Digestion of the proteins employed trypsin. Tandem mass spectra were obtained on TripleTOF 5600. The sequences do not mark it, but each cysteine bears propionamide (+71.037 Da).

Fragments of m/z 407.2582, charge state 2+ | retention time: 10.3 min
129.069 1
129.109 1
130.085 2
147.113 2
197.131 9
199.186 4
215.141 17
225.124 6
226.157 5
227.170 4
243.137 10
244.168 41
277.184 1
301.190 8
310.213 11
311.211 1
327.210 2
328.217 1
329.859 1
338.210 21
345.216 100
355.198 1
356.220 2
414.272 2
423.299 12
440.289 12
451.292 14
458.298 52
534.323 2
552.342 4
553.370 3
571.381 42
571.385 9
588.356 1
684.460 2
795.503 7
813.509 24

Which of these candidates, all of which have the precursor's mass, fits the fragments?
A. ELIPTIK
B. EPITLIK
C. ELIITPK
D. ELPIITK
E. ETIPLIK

C, i.e. ELIITPK.

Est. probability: 0.99
Explained peaks:
345.216	y3
458.298	y4
571.381	y5
244.168	y2
813.509	precursor
338.210	b3-H2O
215.141	a2
451.292	b4-H2O
440.289	y4-H2O
243.137	b2
225.124	b2-H2O
226.157	y2-H2O
552.342	b5-H2O
553.370	y5-H2O
147.113	y1
130.085	y1-NH3
356.220	b3
684.460	y6
277.184	y5-H2O 2+
328.217	a3